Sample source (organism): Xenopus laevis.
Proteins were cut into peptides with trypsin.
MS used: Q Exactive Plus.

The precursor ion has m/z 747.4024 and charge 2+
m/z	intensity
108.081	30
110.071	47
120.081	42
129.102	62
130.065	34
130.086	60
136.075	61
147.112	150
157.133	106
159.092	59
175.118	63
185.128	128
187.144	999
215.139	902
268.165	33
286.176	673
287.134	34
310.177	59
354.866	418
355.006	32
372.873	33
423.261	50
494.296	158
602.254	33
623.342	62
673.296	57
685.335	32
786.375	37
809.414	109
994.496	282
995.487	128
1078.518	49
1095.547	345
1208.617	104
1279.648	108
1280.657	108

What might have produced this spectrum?
TLALTGQWEALYK
Posterior probability: 0.99

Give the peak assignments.
147.112 [y(1)]; 310.177 [y(2)]; 423.261 [y(3)]; 494.296 [y(4)]; 623.342 [y(5)]; 809.414 [y(6)]; 994.496 [y(8)]; 1095.547 [y(9)]; 1208.617 [y(10)]; 1279.648 [y(11)]; 215.139 [b(2)]; 286.176 [b(3)]; 129.102 [y(1)-18]; 130.086 [y(1)-17]; 1078.518 [y(9)-17]; 268.165 [b(3)-18]; 187.144 [a(2)]; 157.133 [int(LA-28)]; 185.128 [int(LA)]; 287.134 [int(TGQ)]; 136.075 [immonium Y]; 159.092 [immonium W]; 1280.657 [y(11) isotope]